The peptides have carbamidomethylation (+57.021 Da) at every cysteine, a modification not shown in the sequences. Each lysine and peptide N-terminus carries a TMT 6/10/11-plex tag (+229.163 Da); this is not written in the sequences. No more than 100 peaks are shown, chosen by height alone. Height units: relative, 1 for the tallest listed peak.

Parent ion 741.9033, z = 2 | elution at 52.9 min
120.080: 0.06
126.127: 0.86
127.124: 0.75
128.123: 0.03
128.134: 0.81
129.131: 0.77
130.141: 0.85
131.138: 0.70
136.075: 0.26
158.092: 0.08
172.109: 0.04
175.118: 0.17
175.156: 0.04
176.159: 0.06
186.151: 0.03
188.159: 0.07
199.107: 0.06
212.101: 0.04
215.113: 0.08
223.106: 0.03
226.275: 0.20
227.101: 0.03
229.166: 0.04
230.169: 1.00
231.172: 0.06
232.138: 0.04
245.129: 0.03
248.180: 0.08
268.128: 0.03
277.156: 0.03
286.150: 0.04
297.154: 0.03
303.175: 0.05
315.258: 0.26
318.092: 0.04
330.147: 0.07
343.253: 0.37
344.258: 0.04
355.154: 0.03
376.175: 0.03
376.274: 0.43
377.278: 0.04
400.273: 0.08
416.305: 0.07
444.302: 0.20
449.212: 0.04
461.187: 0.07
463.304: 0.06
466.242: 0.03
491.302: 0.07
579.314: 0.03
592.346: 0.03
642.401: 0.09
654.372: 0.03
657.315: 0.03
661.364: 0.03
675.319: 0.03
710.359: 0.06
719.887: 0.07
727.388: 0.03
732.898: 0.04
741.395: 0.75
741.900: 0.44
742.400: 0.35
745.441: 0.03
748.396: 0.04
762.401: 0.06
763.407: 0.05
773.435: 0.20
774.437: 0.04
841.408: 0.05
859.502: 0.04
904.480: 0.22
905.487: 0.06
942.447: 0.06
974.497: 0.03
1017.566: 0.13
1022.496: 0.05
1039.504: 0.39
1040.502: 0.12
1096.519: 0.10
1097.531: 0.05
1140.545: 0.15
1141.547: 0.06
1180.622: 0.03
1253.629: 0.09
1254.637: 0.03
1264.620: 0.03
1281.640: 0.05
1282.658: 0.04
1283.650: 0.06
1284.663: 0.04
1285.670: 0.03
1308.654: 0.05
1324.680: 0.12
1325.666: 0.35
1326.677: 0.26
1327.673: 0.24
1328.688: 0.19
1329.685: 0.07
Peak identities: y(1) = 175.118 | y(2) = 232.138 | y(3) = 303.175 | y(4) = 466.242 | y(5) = 579.314 | y(6) = 710.359 | y(7) = 841.408 | y(8) = 942.447 | y(9) = 1039.504 | y(10) = 1140.545 | b(1) = 343.253 | b(2) = 444.302 | b(4) = 642.401 | b(5) = 773.435 | b(6) = 904.480 | b(7) = 1017.566 | b(8) = 1180.622 | y(1)-NH3 = 158.092 | y(2)-NH3 = 215.113 | y(3)-NH3 = 286.150 | y(4)-NH3 = 449.212 | y(9)-NH3 = 1022.496 | a(1) = 315.258 | a(2) = 416.305 | a(5) = 745.441 | precursor-H2O++ = 732.898 | precursor++ = 741.900 | int TP = 199.107 | int ML = 245.129 | int LY = 277.156 | int PTM = 330.147 | int PTMM = 461.187 | Y immonium = 136.075 | tag ion = 230.169 | tag reporter = 126.127 | tag reporter = 127.124 | tag reporter = 128.123 | tag reporter = 128.134 | tag reporter = 129.131 | tag reporter = 130.141 | tag reporter = 131.138 | tag ion isotope = 231.172 | b(1) isotope = 344.258 | precursor++ isotope = 742.400 | b(5) isotope = 774.437 | b(6) isotope = 905.487 | y(9) isotope = 1040.502 | y(10) isotope = 1141.547
Ranking:
1) LTPTMMLYAGR - secure
PTMs: only the fixed ones
Error: -1.1 ppm
Explained intensity: 70%
Bond coverage: 10 of 10
From protein: Branched-chain alpha-ketoacid dehydrogenase kinase (BCKDK, O14874)
Organism: Homo sapiens
Neutral mass: 1481.792 Da

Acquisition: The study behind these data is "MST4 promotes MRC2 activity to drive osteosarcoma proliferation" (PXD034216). The sample was obtained from Homo sapiens. Recorded for this sample: strain: SaOS-2; material: osteosarcoma cells; tmt mix: MST4 overexpression and empty vector control, three replicates each. Proteins were cut into peptides with trypsin. Recorded with HCD fragmentation (instrument: Orbitrap Fusion).